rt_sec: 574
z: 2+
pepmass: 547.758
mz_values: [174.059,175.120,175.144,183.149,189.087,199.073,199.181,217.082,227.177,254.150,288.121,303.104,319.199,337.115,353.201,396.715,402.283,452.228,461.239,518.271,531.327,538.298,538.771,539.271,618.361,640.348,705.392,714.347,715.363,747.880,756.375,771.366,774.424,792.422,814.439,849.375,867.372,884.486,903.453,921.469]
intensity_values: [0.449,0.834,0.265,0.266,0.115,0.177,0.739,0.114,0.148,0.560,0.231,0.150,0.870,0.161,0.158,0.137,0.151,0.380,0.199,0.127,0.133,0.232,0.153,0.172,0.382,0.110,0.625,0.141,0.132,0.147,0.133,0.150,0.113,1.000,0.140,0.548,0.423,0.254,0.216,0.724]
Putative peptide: [+42.0106]-MESSSEVKR - 90%
Elemental formula: C43H75N13O18S
Share of listed intensity explained: 50%
Backbone bonds with an ion: 7 of 8
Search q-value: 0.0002
Neutral mass: 1093.501 Da
Residues the ladder does not order: V7-K8
Peak annotations: y1 175.120, y3 402.283, y4 531.327, y5 618.361, y6 705.392, y6++ 353.201, y7 792.422, y7++ 396.715, y8 921.469, y8++ 461.239, b1 174.059, b2 303.104, y7-H2O 774.424, y8-H2O 903.453, y8-H2O++ 452.228, int(ES-CO) 189.087, int(ES-H2O) 199.073, int(ES) 217.082

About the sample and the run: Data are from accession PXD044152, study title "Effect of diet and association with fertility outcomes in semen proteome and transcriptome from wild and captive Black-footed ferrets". Origin (species): Mustela nigripes. Conditions of this sample: material: semen (pooled by diet group); method: C18 nanoLC 60 min, Orbitrap Exploris 480, data-dependent acquisition. Proteins were cut into peptides with trypsin.